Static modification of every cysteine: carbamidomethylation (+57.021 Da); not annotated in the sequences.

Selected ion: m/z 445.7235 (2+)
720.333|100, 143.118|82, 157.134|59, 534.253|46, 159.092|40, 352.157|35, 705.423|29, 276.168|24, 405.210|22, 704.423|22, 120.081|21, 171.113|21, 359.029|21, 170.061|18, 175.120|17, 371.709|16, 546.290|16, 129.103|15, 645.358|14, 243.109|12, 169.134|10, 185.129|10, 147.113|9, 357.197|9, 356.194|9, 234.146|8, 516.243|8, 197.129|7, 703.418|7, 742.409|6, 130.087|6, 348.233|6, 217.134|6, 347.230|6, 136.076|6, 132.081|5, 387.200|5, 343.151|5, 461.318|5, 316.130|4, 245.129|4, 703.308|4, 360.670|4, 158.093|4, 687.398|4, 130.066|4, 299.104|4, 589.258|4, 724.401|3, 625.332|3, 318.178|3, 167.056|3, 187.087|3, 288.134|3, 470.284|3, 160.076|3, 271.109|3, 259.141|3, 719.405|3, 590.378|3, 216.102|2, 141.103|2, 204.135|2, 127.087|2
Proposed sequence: AVWEETR
Chance of being right: 0.99
Lower-ranked matches: none found
PTMs: none; Theoretical neutral mass: 889.4294 Da; Error: +3.4 ppm; Explained intensity: 51%; Bonds covered: 5 of 6; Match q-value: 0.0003; Measured neutral mass: 889.432 Da; Residues the ladder does not order: A1-V2
Interpreted peaks: 143.118 is a2; 158.093 is y1-NH3; 159.092 is Imm-W; 171.113 is b2; 175.120 is y1; 259.141 is y2-NH3; 276.168 is y2; 288.134 is int. WE-CO; 316.130 is int. WE; 352.157 is y5-NH3^2; 357.197 is b3; 360.670 is y5^2; 387.200 is y3-H2O; 405.210 is y3; 516.243 is y4-H2O; 534.253 is y4; 703.308 is y5-NH3; 720.333 is y5

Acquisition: The specimen is from Homo sapiens. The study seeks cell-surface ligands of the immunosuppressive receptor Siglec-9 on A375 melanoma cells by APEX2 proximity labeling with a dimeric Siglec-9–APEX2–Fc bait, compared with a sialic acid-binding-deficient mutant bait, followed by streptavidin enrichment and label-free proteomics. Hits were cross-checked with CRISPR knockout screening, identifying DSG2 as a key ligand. Sample details: strain: A375 melanoma cell line; material: cells; extract: streptavidin enrichment of biotinylated proteins. Digestion protease: trypsin. Instrument used: Q Exactive. Fragmentation used: HCD.